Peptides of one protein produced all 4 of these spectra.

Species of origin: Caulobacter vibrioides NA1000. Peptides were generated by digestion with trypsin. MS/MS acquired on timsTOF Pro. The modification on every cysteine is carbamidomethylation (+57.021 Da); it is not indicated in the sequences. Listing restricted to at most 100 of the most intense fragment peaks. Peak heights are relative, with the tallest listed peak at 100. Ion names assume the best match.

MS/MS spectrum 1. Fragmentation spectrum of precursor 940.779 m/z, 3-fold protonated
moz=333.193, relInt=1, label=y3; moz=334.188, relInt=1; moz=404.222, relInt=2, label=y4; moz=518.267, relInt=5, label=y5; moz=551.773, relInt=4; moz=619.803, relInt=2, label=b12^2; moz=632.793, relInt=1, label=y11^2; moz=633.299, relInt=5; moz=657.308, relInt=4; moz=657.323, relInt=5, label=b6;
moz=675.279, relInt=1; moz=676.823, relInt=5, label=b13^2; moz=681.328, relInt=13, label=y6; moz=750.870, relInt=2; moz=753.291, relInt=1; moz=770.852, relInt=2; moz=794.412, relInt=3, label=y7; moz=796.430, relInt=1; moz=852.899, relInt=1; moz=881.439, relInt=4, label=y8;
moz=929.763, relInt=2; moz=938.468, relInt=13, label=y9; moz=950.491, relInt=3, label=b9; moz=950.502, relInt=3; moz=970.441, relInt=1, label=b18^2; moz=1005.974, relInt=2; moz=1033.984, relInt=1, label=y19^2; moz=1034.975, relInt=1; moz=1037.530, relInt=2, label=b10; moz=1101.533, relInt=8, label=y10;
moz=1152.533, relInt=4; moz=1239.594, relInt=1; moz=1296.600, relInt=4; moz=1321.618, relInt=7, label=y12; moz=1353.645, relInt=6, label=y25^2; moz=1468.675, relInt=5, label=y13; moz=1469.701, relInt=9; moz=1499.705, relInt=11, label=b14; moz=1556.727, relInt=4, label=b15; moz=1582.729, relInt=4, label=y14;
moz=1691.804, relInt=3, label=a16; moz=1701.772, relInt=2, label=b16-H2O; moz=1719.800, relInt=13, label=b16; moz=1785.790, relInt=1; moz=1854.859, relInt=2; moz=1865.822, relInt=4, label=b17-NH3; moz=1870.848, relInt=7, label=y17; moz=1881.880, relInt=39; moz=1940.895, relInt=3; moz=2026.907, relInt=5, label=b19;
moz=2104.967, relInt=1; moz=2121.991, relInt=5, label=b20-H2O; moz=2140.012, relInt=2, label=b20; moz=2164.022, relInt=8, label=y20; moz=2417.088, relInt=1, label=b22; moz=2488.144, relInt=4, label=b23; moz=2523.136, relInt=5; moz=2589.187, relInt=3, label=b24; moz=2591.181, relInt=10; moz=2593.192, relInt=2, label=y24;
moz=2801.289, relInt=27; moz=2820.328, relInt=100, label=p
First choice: NIADKDPPVSSNNFGYYGSLYNATGR
Match confidence: 0.99

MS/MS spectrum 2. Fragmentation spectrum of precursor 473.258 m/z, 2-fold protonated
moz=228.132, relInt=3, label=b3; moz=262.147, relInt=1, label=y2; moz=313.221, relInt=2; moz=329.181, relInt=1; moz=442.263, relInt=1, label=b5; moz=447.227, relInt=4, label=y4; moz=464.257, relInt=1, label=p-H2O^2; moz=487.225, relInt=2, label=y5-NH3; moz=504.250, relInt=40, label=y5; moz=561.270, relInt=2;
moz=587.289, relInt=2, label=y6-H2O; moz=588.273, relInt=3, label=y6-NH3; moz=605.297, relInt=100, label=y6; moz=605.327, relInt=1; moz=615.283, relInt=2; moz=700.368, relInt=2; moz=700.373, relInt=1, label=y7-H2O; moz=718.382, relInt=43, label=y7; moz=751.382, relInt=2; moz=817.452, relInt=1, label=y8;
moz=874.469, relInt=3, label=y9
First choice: AGVITGANSR
Match confidence: 0.99

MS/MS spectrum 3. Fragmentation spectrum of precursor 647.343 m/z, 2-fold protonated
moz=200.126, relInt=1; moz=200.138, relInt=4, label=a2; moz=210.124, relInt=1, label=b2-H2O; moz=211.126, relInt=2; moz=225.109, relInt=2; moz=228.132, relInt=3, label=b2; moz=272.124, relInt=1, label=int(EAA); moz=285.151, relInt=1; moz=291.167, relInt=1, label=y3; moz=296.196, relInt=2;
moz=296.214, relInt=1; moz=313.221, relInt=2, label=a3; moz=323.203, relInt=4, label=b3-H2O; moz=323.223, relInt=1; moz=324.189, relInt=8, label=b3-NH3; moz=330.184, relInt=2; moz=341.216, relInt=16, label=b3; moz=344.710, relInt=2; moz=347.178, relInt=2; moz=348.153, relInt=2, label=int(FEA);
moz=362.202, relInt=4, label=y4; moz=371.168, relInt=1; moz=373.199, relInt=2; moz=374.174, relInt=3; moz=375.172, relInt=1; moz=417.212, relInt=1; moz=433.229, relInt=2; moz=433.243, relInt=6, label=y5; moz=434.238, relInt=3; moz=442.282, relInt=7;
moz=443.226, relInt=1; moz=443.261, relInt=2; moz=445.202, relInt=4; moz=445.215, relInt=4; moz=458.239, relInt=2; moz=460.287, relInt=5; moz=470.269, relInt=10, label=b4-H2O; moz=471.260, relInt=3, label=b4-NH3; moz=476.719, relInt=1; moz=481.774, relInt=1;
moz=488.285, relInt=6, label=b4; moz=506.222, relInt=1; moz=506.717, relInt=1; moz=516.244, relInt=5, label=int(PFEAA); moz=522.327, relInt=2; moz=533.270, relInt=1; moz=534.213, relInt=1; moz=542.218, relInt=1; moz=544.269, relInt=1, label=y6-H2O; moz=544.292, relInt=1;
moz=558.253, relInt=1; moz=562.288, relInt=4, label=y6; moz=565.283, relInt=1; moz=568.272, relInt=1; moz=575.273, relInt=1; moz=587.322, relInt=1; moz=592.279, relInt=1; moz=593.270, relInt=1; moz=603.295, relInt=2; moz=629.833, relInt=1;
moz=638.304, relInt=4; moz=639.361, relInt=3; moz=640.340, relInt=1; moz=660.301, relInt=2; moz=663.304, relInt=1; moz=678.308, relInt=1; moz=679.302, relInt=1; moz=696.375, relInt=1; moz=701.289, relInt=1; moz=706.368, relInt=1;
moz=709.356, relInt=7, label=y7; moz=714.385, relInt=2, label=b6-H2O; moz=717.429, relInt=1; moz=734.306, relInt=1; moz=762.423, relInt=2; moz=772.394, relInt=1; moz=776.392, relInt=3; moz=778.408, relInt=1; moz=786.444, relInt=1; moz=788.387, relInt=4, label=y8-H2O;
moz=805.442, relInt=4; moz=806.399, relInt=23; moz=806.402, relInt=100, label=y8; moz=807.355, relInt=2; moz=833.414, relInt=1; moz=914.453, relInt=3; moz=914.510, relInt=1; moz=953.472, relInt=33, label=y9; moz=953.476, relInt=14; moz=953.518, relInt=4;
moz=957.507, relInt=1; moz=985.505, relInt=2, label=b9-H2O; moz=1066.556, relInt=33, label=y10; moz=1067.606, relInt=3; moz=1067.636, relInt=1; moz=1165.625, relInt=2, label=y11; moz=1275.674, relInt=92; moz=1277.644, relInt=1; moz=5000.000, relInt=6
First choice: QVLFPFEAASGK
Match confidence: 0.99

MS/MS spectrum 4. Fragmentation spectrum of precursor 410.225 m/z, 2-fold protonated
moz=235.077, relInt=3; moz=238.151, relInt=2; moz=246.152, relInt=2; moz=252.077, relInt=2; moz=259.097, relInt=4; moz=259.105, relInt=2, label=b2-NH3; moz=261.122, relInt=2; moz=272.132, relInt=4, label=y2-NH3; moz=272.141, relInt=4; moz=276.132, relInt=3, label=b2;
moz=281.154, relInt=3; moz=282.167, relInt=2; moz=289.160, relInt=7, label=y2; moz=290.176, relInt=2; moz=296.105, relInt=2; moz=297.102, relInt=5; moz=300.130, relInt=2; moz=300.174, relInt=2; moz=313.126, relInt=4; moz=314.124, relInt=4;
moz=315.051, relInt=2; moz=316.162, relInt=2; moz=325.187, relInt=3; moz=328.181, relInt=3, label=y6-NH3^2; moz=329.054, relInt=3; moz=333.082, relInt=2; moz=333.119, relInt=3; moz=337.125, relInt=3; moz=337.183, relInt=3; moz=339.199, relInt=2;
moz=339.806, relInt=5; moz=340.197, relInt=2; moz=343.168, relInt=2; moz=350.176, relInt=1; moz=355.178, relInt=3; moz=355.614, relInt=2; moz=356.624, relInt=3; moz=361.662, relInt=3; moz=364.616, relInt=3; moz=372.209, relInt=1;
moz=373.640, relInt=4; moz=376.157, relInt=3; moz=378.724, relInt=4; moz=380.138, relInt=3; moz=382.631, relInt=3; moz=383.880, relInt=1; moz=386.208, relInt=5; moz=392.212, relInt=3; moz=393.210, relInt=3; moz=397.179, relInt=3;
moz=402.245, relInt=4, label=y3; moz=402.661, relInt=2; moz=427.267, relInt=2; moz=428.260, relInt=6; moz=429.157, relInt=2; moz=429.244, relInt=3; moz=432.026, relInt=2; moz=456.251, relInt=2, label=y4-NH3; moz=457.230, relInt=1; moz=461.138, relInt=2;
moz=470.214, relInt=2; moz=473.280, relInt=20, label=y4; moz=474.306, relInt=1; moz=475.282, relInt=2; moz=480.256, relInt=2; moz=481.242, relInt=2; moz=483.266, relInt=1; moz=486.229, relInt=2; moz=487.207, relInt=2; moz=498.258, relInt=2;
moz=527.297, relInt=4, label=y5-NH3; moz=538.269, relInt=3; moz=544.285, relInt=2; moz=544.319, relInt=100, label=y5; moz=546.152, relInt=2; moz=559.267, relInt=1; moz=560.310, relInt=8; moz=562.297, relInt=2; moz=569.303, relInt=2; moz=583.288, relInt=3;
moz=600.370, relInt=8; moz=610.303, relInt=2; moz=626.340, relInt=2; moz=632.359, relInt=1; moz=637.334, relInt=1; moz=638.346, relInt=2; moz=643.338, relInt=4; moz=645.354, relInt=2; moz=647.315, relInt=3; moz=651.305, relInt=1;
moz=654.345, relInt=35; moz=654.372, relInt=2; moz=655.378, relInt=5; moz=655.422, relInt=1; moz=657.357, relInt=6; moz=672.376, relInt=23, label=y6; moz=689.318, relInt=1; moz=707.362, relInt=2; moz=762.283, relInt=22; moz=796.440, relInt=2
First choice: FQAALNR
Match confidence: 0.99

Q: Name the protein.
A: TonB-dependent outer membrane receptor (CCNA_01034, A0A0H3C8G9).

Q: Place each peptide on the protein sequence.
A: QVLFPFEAASGK (57-68), AGVITGANSR (412-421), FQAALNR (581-587), NIADKDPPVSSNNFGYYGSLYNATGR (1059-1084).

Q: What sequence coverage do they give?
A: 55 of 1094 residues, which is 5%.